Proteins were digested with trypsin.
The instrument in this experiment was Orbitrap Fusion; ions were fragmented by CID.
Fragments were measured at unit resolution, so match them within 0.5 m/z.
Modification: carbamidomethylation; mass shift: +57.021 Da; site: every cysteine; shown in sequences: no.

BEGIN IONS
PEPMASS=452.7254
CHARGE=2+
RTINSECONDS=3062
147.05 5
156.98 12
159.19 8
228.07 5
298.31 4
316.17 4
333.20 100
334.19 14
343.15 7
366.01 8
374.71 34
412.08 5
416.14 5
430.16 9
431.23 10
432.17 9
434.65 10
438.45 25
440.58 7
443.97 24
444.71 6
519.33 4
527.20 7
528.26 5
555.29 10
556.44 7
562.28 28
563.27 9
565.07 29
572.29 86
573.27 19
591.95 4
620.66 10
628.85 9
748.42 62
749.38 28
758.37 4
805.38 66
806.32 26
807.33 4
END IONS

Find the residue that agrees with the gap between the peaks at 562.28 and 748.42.
Gap: 186.14 | Match: tryptophan (W) | Residue mass: 186.08

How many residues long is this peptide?
The peptide has 7 residues.

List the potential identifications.
VGWNDWK (98%)

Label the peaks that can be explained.
* 147.05 = y1
* 333.20 = y2
* 562.28 = y4
* 748.42 = y5
* 374.71 = y5++
* 805.38 = y6
* 156.98 = b2
* 343.15 = b3
* 572.29 = b5
* 758.37 = b6
* 316.17 = y2-NH3
* 430.16 = y3-H2O
* 431.23 = y3-NH3
* 555.29 = b5-NH3
* 443.97 = parent-H2O++
* 159.19 = immonium W
* 563.27 = y4 13C
* 573.27 = b5 13C
* 749.38 = y5 13C
* 806.32 = y6 13C

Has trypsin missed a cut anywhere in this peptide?
None present.

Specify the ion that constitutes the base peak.
Ion y2 is the peak at m/z 333.20: the last 2 residues (WK), charge 1+.

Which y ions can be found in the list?
y1, y2, y4, y5 and y6.